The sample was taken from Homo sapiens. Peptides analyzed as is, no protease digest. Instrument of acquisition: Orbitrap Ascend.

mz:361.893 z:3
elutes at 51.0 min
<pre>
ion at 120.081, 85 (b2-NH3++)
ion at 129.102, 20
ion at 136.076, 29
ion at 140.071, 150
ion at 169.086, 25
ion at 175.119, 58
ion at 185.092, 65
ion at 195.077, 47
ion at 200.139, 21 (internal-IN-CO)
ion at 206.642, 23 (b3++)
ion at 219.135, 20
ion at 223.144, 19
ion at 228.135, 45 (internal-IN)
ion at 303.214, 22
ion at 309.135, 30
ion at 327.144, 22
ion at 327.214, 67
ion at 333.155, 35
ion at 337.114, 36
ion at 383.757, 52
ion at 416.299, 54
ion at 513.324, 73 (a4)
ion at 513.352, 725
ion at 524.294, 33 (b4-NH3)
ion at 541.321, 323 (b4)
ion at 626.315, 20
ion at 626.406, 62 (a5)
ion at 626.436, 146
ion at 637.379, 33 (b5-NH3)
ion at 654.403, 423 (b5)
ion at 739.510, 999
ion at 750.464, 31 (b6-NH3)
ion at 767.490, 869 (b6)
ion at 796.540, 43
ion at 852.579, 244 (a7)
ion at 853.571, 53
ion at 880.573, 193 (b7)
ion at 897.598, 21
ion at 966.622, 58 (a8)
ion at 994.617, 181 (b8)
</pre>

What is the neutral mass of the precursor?
(m/z − 1.00728) × 3 = 1082.657 Da.

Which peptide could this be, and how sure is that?
RVREIIINA (prob. 99%)

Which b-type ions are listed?
b3, b4, b5, b6, b7 and b8.

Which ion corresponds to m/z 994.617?
Ion: b8. m/z: 994.617. Corresponds to the first 8 residues (RVREIIIN), charge 1+.

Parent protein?
Ribonucleoside-diphosphate reductase subunit M2 (RRM2, P31350), residues 288 to 296.